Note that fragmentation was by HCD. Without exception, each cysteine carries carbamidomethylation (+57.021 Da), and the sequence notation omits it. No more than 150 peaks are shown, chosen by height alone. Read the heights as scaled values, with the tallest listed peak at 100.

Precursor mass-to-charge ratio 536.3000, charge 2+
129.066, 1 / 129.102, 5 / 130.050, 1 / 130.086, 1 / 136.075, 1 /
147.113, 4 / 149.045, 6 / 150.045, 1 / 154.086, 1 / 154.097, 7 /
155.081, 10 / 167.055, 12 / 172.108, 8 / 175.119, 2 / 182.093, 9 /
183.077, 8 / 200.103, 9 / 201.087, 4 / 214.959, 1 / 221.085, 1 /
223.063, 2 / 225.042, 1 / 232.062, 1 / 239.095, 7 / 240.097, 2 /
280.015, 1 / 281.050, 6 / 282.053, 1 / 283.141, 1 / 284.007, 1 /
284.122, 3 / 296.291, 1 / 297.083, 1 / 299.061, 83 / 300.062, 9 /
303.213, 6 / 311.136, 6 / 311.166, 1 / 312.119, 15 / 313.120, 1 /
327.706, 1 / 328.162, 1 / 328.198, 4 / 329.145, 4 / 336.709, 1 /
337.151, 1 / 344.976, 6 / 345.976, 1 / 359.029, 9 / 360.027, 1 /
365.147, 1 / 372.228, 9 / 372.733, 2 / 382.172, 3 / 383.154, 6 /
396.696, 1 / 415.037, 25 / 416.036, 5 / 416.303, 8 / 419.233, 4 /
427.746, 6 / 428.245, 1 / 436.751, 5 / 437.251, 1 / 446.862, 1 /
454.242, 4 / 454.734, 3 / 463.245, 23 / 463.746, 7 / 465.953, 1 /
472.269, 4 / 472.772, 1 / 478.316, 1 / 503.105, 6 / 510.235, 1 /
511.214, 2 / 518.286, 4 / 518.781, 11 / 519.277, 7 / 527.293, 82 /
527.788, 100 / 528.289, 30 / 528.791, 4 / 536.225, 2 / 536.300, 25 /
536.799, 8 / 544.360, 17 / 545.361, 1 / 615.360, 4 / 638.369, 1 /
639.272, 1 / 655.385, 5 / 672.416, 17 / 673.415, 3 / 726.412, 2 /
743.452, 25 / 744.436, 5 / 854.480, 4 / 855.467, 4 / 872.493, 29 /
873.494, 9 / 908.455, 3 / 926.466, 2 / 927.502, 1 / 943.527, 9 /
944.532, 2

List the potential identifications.
QAEAQQLRK
Match confidence: high

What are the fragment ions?
147.113 y1; 303.213 y2; 544.360 y4; 672.416 y5; 336.709 y5 2+; 743.452 y6; 372.228 y6 2+; 872.493 y7; 436.751 y7 2+; 943.527 y8; 472.269 y8 2+; 200.103 b2; 329.145 b3; 463.245 b8 2+; 129.102 y1-H2O; 130.086 y1-NH3; 655.385 y5-NH3; 328.198 y5-NH3 2+; 854.480 y7-H2O; 855.467 y7-NH3; 427.746 y7-H2O 2+; 182.093 b2-H2O; 183.077 b2-NH3; 311.136 b3-H2O; 312.119 b3-NH3; 382.172 b4-H2O; 383.154 b4-NH3; 510.235 b5-H2O; 511.214 b5-NH3; 639.272 b6-NH3; 908.455 b8-NH3; 454.242 b8-H2O 2+; 454.734 b8-NH3 2+; 172.108 a2; 527.293 precursor-H2O 2+; 527.788 precursor-NH3 2+; 536.300 precursor 2+; 201.087 internal AE; 328.162 internal AQQ; 313.120 b3-NH3 13C; 372.733 y6 2+ 13C; 428.245 y7-H2O 2+ 13C; 437.251 y7 2+ 13C; 463.746 b8 2+ 13C; 472.772 y8 2+ 13C; 528.289 precursor-NH3 2+ 13C; 528.791 precursor-NH3 2+ 13C2; 536.799 precursor 2+ 13C; 545.361 y4 13C; 673.415 y5 13C; 873.494 y7 13C; 944.532 y8 13C

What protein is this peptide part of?
Hsp90 co-chaperone Cdc37 (CDC37, Q16543), residues 85 to 93.